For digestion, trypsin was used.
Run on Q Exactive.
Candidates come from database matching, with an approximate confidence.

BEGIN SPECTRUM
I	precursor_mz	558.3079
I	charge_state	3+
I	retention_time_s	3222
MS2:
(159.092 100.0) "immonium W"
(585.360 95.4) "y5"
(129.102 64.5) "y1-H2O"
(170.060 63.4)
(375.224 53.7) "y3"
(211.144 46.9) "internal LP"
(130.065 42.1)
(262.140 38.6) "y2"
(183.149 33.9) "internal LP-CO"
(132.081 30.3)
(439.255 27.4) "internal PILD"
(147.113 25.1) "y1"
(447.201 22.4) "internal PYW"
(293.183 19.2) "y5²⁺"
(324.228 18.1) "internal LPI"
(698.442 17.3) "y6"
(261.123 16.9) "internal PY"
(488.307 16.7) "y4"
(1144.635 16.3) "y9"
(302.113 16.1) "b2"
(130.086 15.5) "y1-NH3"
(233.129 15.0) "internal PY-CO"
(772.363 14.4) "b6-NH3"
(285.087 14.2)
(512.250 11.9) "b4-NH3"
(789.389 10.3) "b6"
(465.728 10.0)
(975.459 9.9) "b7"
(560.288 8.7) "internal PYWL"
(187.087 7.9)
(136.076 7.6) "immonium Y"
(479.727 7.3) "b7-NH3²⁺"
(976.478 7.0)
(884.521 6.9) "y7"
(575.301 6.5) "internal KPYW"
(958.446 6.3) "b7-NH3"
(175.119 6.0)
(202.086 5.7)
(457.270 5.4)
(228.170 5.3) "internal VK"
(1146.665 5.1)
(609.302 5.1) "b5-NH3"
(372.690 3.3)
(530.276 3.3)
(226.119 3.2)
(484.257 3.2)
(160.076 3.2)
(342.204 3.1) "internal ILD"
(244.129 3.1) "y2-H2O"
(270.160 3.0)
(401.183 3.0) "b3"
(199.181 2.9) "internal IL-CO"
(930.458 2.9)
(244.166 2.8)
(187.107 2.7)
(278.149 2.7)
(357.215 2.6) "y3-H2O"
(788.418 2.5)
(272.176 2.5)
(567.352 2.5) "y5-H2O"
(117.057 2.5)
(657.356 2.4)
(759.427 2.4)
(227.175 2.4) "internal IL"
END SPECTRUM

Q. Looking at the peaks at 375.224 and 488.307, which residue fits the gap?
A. The step is 113.083; leucine or isoleucine (L/I) has residue mass 113.084 and matches it.

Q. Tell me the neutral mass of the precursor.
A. 1671.902 Da; that is (m/z − 1.00728) times 3.

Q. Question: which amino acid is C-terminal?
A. K, lysine.

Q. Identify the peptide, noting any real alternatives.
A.
#1 WDVKPYWLPILDK | 0.99

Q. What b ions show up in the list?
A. b2, b3, b6 and b7.